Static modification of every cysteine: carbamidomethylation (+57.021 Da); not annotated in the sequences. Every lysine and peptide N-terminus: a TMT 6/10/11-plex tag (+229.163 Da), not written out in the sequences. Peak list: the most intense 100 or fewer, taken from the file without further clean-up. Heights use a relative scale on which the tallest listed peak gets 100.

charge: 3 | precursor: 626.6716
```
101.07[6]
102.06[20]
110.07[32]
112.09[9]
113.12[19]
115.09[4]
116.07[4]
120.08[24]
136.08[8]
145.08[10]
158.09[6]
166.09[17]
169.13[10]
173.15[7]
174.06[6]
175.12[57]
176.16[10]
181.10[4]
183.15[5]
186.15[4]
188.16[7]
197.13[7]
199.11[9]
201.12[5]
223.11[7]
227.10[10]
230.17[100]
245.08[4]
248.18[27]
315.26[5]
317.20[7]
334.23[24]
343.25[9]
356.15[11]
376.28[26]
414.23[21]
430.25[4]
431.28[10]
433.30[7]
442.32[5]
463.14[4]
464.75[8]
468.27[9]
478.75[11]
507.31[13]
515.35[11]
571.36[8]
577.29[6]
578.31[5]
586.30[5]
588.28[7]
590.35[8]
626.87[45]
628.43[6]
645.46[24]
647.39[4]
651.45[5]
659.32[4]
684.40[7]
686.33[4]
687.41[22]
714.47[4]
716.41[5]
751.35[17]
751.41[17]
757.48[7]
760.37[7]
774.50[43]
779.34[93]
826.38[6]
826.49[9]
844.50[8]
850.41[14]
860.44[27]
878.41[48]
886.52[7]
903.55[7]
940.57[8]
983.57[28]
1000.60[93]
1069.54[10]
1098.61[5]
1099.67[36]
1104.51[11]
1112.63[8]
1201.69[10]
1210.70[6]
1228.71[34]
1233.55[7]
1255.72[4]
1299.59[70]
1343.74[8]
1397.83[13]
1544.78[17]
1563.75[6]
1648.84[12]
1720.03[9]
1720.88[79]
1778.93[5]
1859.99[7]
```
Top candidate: SW[+31.9898]DEVPEEIKR [90%]
Formula: C77[13C]8H134N18[15N]2O27
Monoisotopic mass: 1876.9936 Da
Error: -0.4 ppm
Bonds covered: 9 of 10
Order not fixed by the main ion series: I9-K10
Annotation: E immonium (102.06); R-NH3 immonium (112.09); y1-NH3 (158.09); y1 (175.12); tag ion (230.17); b1 (317.20); int PEE (356.15); int W[+31.9898]DE (463.14); y2-NH3 (515.35); y3-NH3 (628.43); y3 (645.46); a4 (751.35); y4-NH3 (757.48); y4 (774.50); b4 (779.34); int PEEIK (826.49); a5 (850.41); b5 (878.41); y5-NH3 (886.52); y5 (903.55); y6-NH3 (983.57); y6 (1000.60); y7 (1099.67); b7 (1104.51); y8-H2O (1210.70); y8 (1228.71); b8 (1233.55); y9 (1343.74); y10-NH3 (1544.78)

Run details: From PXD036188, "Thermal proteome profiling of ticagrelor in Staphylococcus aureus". The material is from Staphylococcus aureus. Sample conditions: tmt mix: ticagrelor doses and temperatures (2D thermal proteome profiling). The proteins underwent trypsin digestion. Which instrument? Q Exactive.